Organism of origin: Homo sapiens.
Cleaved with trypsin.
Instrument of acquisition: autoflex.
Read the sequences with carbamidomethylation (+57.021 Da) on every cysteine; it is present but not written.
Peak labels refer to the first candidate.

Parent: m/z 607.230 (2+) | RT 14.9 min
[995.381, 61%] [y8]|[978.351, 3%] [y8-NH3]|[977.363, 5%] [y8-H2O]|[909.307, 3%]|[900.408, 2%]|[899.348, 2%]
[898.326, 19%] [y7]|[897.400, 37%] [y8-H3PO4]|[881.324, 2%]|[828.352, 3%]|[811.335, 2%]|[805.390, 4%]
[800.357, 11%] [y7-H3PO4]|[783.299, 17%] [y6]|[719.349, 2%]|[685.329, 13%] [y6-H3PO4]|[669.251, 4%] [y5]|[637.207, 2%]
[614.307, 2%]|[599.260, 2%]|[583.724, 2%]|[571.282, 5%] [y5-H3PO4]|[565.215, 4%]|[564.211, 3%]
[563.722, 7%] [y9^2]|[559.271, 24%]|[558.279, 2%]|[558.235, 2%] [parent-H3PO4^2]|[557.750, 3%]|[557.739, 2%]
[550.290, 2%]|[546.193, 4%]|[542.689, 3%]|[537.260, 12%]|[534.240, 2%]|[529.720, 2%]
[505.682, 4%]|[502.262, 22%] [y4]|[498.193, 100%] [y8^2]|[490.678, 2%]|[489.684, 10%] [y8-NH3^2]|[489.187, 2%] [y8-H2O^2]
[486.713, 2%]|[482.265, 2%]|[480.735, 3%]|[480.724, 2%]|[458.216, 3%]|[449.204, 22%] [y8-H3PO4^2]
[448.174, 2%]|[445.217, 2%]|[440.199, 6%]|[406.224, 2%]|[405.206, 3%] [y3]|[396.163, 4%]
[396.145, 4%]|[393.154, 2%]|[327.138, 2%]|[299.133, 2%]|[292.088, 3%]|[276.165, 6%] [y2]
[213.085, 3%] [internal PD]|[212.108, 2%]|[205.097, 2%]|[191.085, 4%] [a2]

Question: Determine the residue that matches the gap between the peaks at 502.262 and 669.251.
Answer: The gap amounts to 166.989; the matching residue is serine (S) with phosphorylation at residue mass 166.998.

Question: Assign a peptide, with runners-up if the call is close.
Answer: SMPDNS[Phospho]PETR
Est. probability: 99%

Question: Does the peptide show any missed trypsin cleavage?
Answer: No, none.